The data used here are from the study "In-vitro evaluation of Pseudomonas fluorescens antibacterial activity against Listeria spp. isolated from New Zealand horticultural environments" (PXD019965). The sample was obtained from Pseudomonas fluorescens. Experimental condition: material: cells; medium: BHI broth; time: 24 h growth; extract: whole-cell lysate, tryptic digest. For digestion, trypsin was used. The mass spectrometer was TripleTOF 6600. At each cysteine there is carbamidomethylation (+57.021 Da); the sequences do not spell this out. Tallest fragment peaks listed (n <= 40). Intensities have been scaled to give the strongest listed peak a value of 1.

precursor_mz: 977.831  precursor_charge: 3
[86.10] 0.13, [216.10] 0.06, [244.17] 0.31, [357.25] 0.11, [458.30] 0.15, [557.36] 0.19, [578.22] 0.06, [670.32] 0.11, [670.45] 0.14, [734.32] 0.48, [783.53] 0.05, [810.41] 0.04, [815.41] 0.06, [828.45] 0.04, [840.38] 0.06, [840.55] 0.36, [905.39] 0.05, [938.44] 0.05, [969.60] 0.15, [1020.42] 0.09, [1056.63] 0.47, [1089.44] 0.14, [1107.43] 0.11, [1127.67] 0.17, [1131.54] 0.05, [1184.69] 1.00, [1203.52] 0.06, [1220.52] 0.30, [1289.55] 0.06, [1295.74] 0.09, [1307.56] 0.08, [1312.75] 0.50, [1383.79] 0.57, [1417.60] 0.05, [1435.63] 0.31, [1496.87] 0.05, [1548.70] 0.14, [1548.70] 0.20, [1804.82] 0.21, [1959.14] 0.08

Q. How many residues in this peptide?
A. Residue count: 29.

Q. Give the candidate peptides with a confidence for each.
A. FM[Oxidation]GPEGVGNDSISQIAQGASEGLLVTLPK (confidence 99%)

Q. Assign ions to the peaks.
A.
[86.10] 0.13 immonium L/I, [216.10] 0.06 int. SQ, [244.17] 0.31 y_2, [357.25] 0.11 y_3, [458.30] 0.15 y_4, [557.36] 0.19 y_5, [578.22] 0.06 b_5, [670.32] 0.11 b_7-CH4SO, [670.45] 0.14 y_6, [734.32] 0.48 b_7, [783.53] 0.05 y_7, [810.41] 0.04 unknown, [815.41] 0.06 unknown, [828.45] 0.04 unknown, [840.38] 0.06 unknown, [840.55] 0.36 y_8, [905.39] 0.05 b_9, [938.44] 0.05 unknown, [969.60] 0.15 y_9, [1020.42] 0.09 b_10, [1056.63] 0.47 y_10, [1089.44] 0.14 b_11-H2O, [1107.43] 0.11 b_11, [1127.67] 0.17 y_11, [1131.54] 0.05 unknown, [1184.69] 1.00 y_12, [1203.52] 0.06 b_12-NH3, [1220.52] 0.30 b_12, [1289.55] 0.06 b_13-H2O, [1295.74] 0.09 y_13-NH3, [1307.56] 0.08 b_13, [1312.75] 0.50 y_13, [1383.79] 0.57 y_14, [1417.60] 0.05 b_14-H2O, [1435.63] 0.31 b_14, [1496.87] 0.05 y_15, [1548.70] 0.14 b_15, [1548.70] 0.20 unknown, [1804.82] 0.21 b_18, [1959.14] 0.08 unknown

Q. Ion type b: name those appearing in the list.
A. b5, b7, b9, b10, b11, b12, b13, b14, b15 and b18.

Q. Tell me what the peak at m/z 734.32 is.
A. m/z 734.32 is due to b_7, that is, the first 7 residues (FMGPEGV), charge 1+.